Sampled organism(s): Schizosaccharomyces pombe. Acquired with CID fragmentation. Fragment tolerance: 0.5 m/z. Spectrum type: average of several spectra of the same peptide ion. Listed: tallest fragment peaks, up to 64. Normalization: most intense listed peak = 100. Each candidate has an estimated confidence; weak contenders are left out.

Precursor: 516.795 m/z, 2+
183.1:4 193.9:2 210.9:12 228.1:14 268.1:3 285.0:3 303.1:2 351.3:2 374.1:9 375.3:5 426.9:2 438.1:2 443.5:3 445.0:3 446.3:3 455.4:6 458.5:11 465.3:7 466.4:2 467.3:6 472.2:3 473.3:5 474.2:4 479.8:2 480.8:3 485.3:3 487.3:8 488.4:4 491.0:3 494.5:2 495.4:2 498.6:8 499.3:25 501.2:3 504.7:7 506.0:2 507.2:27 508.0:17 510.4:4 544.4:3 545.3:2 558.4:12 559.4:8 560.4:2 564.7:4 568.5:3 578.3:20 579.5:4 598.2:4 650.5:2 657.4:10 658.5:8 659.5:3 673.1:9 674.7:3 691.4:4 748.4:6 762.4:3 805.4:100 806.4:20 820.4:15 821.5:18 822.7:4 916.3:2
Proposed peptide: VQGGIINFGK
Probability: 0.99
Formula: C47H77N13O13; Calculated mass: 1031.5764 Da; Explained intensity: 36%; Cleavages seen: 6 of 9; Protein match: Vesicular-fusion protein sec18 (sec18, Q9P7Q4); Protein positions: 552-561
Assignments:
  351.3 y3
  465.3 y4
  578.3 y5
  691.4 y6
  748.4 y7
  805.4 y8
  228.1 b2
  268.1 b3-NH3
  466.4 y4+i
  806.4 y8+i